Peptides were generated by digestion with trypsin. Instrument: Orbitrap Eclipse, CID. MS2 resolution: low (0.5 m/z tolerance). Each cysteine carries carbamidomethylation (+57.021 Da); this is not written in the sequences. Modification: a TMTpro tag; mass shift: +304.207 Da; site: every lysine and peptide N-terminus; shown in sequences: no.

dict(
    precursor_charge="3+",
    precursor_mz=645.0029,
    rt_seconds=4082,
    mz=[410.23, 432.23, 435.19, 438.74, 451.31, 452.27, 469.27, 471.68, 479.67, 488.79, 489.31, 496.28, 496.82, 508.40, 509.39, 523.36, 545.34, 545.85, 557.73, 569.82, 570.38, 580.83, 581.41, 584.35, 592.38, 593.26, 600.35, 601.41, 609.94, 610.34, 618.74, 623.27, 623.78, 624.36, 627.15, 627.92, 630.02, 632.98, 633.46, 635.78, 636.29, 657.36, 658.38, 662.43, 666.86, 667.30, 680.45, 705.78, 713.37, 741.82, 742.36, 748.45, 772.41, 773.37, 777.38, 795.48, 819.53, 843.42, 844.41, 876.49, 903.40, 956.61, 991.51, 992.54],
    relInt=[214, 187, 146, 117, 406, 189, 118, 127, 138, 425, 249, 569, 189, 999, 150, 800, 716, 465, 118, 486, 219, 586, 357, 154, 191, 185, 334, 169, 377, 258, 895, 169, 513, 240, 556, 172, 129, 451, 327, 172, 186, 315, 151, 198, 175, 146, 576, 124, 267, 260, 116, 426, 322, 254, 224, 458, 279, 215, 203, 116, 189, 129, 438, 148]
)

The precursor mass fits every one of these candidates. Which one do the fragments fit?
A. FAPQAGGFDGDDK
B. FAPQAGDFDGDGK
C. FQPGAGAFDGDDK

Select B (FAPQAGDFDGDGK).

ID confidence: confident
Peak labels:
451.31: y1
508.40: y2
623.27: y3
680.45: y4
795.48: y5
557.73: y8^2
657.36: y10^2
523.36: b2
748.45: b4
819.53: b5
876.49: b6
438.74: b6^2
991.51: b7
496.28: b7^2
569.82: b8^2
713.37: b11^2
662.43: y4-H2O
741.82: b12^2 or y12^2
509.39: y2+i
992.54: b7+i